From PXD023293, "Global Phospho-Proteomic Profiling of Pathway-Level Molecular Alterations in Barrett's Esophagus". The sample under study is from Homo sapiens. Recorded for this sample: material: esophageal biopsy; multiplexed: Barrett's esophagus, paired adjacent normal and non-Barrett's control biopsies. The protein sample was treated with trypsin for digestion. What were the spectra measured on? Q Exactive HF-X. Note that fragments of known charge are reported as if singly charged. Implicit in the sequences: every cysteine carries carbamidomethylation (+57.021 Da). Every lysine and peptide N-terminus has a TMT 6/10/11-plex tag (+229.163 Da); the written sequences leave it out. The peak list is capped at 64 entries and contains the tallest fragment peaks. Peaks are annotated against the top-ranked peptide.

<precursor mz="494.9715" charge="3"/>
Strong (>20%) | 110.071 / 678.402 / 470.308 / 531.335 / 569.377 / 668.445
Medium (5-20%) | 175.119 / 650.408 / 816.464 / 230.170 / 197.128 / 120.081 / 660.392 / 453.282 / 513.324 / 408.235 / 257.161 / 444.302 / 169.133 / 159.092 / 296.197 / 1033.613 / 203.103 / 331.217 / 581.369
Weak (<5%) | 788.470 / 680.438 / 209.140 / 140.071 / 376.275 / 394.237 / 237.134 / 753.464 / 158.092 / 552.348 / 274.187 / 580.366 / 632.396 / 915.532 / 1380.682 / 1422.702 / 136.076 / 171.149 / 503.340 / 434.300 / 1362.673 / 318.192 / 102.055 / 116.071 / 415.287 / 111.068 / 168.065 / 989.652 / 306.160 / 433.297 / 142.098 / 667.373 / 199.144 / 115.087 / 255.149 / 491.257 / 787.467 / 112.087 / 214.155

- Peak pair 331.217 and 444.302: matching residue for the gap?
  The distance between the peaks is 113.085, which fits the residue mass of leucine or isoleucine (L/I), 113.084.

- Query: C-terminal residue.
  Arginine, written R.

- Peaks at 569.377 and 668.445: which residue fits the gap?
  The match is valine (V): gap 99.068, residue mass 99.068.

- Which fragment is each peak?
  m/z 175.119: y1 +R
m/z 274.187: y2 +V
m/z 470.308: y4 +PV
m/z 569.377: y5 +V
m/z 668.445: y6 +V
m/z 331.217: b1 +T
m/z 444.302: b2 +I
m/z 531.335: b3 +S
m/z 678.402: b4 +F
m/z 408.235: b5(2+) +H
m/z 158.092: y1-NH3
m/z 257.161: y2-NH3
m/z 453.282: y4-NH3
m/z 552.348: y5-NH3
m/z 513.324: b3-H2O
m/z 660.392: b4-H2O
m/z 503.340: a3
m/z 650.408: a4
m/z 169.133: int VP-CO
m/z 171.149: int VV-CO
m/z 197.128: int VP
m/z 199.144: int VV
m/z 209.140: int HV-CO
m/z 237.134: int HV
m/z 296.197: int VVP
m/z 110.071: imm. H
m/z 112.087: imm. R-NH3
m/z 120.081: imm. F
m/z 230.170: intact tag

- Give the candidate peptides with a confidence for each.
  1. TISFHVVPVVR [99%]